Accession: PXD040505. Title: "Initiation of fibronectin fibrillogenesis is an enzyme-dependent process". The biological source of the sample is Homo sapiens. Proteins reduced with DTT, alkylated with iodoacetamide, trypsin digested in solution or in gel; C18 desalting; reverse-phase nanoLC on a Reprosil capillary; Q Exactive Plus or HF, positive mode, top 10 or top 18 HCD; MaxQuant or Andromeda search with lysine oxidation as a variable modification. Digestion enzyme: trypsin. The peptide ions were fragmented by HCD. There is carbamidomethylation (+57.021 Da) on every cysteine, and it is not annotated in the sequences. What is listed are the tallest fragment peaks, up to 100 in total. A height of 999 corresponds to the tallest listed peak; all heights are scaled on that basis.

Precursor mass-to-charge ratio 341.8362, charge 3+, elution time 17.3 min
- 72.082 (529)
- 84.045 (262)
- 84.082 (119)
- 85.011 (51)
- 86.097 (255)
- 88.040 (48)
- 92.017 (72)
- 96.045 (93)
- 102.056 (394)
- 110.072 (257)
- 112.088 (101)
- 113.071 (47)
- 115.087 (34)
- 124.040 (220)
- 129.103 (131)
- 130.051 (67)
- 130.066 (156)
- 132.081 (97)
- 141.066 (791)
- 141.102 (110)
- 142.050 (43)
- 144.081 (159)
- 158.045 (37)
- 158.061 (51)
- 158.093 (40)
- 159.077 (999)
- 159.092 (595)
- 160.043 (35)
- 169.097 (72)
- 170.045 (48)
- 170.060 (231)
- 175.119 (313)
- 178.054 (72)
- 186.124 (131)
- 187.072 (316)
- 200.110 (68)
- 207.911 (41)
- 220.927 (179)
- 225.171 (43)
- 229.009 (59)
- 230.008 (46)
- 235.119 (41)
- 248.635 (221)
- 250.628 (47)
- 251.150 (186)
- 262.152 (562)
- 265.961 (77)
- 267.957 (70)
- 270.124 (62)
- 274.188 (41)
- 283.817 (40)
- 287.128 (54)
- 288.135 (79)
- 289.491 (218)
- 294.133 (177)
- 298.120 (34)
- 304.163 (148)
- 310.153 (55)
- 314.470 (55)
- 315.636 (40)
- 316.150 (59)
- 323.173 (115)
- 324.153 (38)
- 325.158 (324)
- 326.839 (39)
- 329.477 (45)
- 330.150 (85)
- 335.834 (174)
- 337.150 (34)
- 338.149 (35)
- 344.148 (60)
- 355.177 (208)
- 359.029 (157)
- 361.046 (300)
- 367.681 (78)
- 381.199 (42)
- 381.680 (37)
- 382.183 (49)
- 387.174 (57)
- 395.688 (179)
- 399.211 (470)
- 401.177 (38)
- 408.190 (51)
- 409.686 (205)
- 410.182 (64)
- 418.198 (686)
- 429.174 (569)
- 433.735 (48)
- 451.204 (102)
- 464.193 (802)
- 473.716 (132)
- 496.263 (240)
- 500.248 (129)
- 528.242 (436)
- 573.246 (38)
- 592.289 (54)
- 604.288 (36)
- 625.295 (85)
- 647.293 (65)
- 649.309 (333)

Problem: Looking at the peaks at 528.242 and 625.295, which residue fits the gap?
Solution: The peaks are 97.053 apart, matching proline (P) with residue mass 97.053.

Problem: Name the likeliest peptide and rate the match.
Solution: (fo)-EDRVPHSR
Estimated confidence: 85%

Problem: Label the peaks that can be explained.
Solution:
b3 429.174
y2 262.152
immonium V 72.082
y3 399.211
b4 528.242
immonium E 102.056
y1 175.119
immonium E-H2O 84.045
immonium H 110.072
y4 496.263
y4^2 248.635
y7^3 289.491
y6^3 251.150
prec-H2O^3 335.834
a4 500.248
immonium R-NH3 112.088
b5 625.295
y3^2 200.110
a1 130.051
y3-NH3 382.183
immonium D 88.040
y7^2 433.735
y3-H2O 381.199
y1-NH3 158.093
a3 401.177
b6^2 381.680
b1 158.045